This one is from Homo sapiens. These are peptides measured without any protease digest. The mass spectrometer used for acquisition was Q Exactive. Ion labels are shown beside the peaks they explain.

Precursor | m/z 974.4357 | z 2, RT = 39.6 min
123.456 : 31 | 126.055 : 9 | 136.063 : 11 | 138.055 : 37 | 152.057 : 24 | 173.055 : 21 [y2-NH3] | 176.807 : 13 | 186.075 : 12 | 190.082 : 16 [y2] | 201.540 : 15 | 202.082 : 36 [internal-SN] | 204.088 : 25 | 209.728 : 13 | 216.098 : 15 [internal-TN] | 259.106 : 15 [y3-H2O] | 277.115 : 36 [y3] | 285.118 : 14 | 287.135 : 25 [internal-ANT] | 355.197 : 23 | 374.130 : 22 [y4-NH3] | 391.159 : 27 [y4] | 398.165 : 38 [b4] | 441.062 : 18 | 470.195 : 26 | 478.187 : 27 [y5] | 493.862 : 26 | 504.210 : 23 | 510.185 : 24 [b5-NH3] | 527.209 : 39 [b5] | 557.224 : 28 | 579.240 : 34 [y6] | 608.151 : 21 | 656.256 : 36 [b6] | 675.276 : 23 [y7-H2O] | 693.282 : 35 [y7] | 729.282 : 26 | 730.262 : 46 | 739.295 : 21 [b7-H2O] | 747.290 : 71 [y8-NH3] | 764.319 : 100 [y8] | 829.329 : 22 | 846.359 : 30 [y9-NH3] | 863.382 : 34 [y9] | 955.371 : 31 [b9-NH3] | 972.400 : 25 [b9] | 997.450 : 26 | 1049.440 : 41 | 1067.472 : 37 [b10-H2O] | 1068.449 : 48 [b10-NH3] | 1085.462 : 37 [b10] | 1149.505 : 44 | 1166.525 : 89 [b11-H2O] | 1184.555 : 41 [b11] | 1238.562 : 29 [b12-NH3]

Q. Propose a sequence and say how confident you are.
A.
#1 GPDQEETNTLVANTSNSNG (99%)

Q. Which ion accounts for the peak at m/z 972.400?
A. m/z 972.400 represents b9, namely the first 9 residues (GPDQEETNT), charge 1+.

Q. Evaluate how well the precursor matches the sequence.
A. Taking 974.4300 as the calculated m/z, the error equals +5.9 ppm.

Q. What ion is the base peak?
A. m/z: 764.319 | Ion: y8 | Description: the last 8 residues (ANTSNSNG), charge 1+